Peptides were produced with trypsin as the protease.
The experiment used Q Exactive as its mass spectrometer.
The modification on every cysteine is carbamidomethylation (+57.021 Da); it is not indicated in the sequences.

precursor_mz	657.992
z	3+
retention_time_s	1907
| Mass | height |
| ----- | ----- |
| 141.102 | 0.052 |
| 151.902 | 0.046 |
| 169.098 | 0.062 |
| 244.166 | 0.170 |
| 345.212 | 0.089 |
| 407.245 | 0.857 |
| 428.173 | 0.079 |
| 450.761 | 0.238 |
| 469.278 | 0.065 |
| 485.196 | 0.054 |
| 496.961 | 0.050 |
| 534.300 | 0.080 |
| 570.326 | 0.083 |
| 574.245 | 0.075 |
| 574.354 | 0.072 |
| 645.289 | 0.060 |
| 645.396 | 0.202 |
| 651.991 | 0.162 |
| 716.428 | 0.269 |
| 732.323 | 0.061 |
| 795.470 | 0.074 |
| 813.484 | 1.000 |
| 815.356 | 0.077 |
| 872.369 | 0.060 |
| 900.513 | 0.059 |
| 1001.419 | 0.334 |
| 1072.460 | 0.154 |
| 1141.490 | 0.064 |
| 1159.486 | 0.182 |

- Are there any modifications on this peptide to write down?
  Yes, the peptide bears cyclisation to pyroglutamate on the N-terminus.

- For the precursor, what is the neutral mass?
  1970.954 Da, i.e. (m/z − 1.00728) × 3.

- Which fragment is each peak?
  {"y8": 813.484, "y8 2+": 407.245, "b10": 1001.419, "y7": 716.428, "y9 2+": 450.761, "y6": 645.396, "b12": 1159.486, "y2": 244.166, "precursor-H2O 3+": 651.991, "b11": 1072.460, "y3": 345.212, "internal-PAATKT": 570.326, "b4": 428.173, "b8": 815.356, "y8-H2O": 795.470, "y5": 574.354, "internal-PAATK": 469.278, "b12-H2O": 1141.490, "internal-PA": 169.098, "b9": 872.369, "y9": 900.513, "b5": 485.196, "internal-PA-CO": 141.102}

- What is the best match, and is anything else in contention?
  [Gln->pyro-Glu]-QSTQGKSDGEASPAATKTPK (confidence 0.99)

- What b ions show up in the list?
  b4, b5, b8, b9, b10, b11 and b12.